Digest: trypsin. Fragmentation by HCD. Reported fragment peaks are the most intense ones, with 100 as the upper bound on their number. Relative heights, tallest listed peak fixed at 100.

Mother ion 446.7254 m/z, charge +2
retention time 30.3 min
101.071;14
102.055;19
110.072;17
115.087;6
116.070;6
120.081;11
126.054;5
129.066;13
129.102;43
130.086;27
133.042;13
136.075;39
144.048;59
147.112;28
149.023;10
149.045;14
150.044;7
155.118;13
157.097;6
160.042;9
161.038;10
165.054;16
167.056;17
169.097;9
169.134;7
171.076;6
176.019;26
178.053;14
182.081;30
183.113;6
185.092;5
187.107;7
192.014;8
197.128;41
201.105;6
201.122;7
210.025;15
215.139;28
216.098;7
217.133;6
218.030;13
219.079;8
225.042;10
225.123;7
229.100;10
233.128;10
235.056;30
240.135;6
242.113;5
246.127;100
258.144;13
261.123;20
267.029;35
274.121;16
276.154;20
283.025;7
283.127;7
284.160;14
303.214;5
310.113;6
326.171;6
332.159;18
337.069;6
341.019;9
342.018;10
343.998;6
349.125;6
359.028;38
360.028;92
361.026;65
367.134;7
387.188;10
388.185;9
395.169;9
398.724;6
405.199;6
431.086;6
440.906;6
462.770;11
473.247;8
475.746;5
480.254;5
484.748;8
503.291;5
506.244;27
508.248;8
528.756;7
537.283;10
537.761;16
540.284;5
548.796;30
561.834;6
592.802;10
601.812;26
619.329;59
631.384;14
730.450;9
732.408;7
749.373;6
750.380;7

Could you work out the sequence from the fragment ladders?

For precursor m/z 446.7254 and charge 2+: neutral mass 891.436 Da.

With water plus a proton (19.018) as the starting point, the y ladder from the C-terminus reads:
y1 147.112: +128.094 = K
y2 276.154: +129.042 = E
y3 405.199: +129.045 = E
y4 506.244: +101.045 = T
y5 619.329: +113.085 = L/I
y6 732.408: +113.079 = L/I
Last y -> MH+ (whole peptide): 160.04 = C(+57.02)

Match = C[+57.0215]IITEEK, mass (calc.) = 891.437 Da. Telling L from I takes more than these masses.

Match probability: 0.99
Peaks accounted for: 147.112 is y1 +K, 276.154 is y2 +E, 405.199 is y3 +E, 506.244 is y4 +T, 619.329 is y5 +I, 732.408 is y6 +I, 274.121 is b2 +C[+57.0215]I, 129.102 is y1-H2O, 130.086 is y1-NH3, 258.144 is y2-H2O, 387.188 is y3-H2O, 133.042 is a1, 246.127 is a2, 102.055 is imm. E